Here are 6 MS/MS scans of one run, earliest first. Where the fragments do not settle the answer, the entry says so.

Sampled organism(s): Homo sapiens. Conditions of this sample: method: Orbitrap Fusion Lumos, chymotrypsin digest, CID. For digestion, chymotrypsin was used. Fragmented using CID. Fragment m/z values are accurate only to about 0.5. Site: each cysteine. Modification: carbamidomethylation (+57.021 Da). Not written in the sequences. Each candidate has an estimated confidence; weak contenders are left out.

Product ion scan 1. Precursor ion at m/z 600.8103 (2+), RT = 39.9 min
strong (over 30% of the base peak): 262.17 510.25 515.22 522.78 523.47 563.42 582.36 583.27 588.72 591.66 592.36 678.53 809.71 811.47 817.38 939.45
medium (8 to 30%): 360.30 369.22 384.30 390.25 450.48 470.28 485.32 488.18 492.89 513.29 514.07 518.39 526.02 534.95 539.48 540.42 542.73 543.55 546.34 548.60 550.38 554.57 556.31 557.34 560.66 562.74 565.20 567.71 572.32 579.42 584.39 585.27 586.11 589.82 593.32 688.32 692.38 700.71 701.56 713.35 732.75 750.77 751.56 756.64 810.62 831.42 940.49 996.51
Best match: AAAAVEAARGAGW, probability 99%
Molecular formula: C52H81N17O16; Monoisotopic mass: 1199.6047 Da; Precursor error: +1.1 ppm; Intensity explained: 28%; Cleavages seen: 6 of 12; Observed mass: 1199.606 Da
Peaks accounted for:
y2	262.17
b5	384.30
y4	390.25
a6 or y10-H2O^2	485.32
b6	513.29
y5	546.34
parent-H2O^2	591.66
y7	688.32
b9	811.47
y8	817.38
b11	939.45
b11+i	940.49
b12	996.51

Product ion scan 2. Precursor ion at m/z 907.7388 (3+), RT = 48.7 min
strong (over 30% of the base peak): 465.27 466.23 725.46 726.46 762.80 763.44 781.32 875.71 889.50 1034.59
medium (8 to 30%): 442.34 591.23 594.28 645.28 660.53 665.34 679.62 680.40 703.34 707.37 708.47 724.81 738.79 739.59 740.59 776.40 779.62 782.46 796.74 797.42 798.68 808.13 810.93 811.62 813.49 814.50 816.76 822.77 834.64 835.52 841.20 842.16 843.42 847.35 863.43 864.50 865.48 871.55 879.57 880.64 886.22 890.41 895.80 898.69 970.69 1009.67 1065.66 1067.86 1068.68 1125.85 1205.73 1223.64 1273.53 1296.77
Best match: KYEIKEGDCPVQSGKTWQDCEY picked at isotope +1, probability 80%
Observed mass: 2720.195 Da (M+1 peak)
Peaks accounted for:
b11^2	660.53
b14^2	796.74
y14^2	879.57
b19^2	1125.85
b20^2	1205.73
y10	1273.53
y21^2	1296.77

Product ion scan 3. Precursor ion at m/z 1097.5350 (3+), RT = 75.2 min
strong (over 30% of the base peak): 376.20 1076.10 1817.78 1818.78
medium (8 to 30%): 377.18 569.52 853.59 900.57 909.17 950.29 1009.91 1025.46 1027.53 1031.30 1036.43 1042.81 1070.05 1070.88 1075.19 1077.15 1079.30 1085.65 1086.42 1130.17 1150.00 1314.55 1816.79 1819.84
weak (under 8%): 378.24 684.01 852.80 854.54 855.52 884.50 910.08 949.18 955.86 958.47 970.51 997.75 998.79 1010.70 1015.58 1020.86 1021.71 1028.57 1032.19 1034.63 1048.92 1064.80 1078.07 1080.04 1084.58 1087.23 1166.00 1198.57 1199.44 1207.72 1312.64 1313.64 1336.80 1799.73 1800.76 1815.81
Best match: VVTGNM[+15.9949]GSNDKVGDFVATDLDTGRPSTTVRY picked at isotope +2, probability 50%
Observed mass: 3289.583 Da (M+2 peak)
Peaks accounted for:
y10^2	569.52
y17^2	950.29
b20-H2O^2	1009.91
y9 or y19^2	1036.43
b21^2	1076.10
y20^2	1085.65
y21^2	1150.00

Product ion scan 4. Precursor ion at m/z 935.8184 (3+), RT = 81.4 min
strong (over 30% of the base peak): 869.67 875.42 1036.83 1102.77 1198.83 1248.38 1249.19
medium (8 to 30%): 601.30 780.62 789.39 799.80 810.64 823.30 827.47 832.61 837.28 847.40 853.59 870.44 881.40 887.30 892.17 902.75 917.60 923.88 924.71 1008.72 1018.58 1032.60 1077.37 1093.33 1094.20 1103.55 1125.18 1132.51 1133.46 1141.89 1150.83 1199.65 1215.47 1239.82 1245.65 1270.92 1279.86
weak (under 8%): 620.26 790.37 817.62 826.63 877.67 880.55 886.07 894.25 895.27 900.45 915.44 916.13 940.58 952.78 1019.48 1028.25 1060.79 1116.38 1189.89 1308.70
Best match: VFEEDIGGKKLTEIIN[+0.9840]TQHENVKY, probability 45%; or VFEEDIGGKKLTEIINTQHENVKY picked at isotope +1, probability 30%; or VFEEDIGGKKLTEIINTQ[+0.9840]HENVKY, probability 5%
Observed mass: 2804.433 Da
Peaks accounted for, taking the likeliest candidate:
b5	620.26
b14^2	780.62
y6	789.39
b15^2	837.28
b8	847.40
b23^3	875.42
y7-NH3	900.45
y15^2	916.13
y7	917.60
y17^2	1008.72
y8	1018.58
y8+i	1019.48
y18^2	1036.83
b21^2 or b11-H2O	1198.83
b22-H2O^2	1239.82
b22^2	1248.38

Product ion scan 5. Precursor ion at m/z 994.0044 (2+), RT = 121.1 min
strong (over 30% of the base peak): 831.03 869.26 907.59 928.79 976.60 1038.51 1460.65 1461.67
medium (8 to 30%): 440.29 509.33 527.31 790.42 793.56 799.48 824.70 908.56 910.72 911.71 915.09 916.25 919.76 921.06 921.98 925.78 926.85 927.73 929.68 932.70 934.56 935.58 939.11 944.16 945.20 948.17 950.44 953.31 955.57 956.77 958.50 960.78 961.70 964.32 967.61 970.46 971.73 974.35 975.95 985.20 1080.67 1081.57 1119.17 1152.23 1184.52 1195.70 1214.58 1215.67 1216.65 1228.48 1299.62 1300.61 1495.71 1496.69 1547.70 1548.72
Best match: IVGAVSPPGGDFSDPVTSATL, probability 90%
Molecular formula: C88H139N21O31; Monoisotopic mass: 1985.9946 Da; Precursor error: -0.2 ppm; Intensity explained: 19%; Cleavages seen: 6 of 20; Observed mass: 1985.994 Da
Peaks accounted for:
b5	440.29
b6-H2O	509.33
b6	527.31
b11	950.44
parent-H2O^2	985.20
b13	1184.52
b14	1299.62
b14+i	1300.61
y15	1460.65
b16	1495.71
b16+i	1496.69
y16	1547.70
y16+i	1548.72

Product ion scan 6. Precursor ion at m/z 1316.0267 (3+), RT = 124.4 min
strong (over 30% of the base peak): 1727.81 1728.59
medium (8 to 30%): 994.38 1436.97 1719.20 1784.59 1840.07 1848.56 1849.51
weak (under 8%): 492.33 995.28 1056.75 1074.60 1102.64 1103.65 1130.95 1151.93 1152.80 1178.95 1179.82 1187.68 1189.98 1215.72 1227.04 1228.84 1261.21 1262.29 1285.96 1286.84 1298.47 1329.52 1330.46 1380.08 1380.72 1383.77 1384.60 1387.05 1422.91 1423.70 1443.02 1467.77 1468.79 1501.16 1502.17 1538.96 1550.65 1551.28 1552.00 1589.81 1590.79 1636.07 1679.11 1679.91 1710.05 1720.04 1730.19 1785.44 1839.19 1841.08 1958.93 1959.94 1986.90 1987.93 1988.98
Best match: HIQIPSGIVEITSPNVGTDGRALPGTPVASSQPRFQ[+0.9840]AF, probability 20%; or HIQIPSGIVEITSPNVGTDGRALPGTPVASSQ[+0.9840]PRFQAF, probability 20%; or HIQIPSGIVEITSPN[+0.9840]VGTDGRALPGTPVASSQPRFQAF, probability 10%
Observed mass: 3945.058 Da
Peaks accounted for, taking the likeliest candidate:
b4	492.33
y19^2	994.38
b10-H2O	1056.75
b10	1074.60
y21^2	1102.64
b23^2	1178.95
b11	1187.68
y28^2 or y13	1436.97
y32^2	1636.07
y34-H2O^2	1719.20
y34^2	1727.81
y35^2	1784.59
y36^2	1848.56
b19	1958.93
y19	1987.93
y19+i	1988.98